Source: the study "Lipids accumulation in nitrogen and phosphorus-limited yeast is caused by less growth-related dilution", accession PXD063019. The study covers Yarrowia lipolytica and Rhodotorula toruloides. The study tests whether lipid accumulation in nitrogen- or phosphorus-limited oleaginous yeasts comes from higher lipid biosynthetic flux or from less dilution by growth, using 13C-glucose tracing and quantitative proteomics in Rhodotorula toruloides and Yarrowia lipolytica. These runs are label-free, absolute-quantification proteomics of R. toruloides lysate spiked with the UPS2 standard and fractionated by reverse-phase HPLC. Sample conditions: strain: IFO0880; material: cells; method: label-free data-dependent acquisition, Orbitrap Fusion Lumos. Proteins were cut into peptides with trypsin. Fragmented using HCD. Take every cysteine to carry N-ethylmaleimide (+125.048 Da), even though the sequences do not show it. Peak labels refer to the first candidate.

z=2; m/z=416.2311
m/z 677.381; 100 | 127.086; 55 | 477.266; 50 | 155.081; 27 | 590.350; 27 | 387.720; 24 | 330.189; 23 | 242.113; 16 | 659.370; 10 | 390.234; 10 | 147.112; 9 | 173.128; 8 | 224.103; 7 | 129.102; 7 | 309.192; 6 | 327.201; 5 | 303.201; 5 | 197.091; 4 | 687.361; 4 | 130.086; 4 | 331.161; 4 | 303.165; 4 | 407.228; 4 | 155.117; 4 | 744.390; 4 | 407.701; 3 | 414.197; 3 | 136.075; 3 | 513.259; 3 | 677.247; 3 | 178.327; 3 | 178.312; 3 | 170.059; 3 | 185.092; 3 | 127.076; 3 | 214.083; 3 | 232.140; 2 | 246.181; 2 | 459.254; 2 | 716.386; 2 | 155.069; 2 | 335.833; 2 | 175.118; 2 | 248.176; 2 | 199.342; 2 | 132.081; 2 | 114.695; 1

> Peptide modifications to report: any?
Modifications to report: none.

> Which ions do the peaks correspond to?
677.381 = y(7)+, 127.086 = a(2)+, 477.266 = y(5)+, 155.081 = b(2)+, 590.350 = y(6)+, 387.720 = y(8)++, 330.189 = y(7)-H2O++, 242.113 = b(3)+, 659.370 = y(7)-H2O+, 390.234 = y(4)+, 147.112 = y(1)+, 224.103 = b(3)-H2O+, 129.102 = y(1)-H2O+, 303.201 = y(3)+, 130.086 = y(1)-NH3+, 331.161 = int SSGV, 407.228 = prec-H2O++, 185.092 = int PS, 246.181 = y(2)+, 459.254 = y(5)-H2O+

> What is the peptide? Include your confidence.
{"GPSISSGVK": "99%"}

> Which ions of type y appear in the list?
y1, y2, y3, y4, y5, y6, y7 and y8.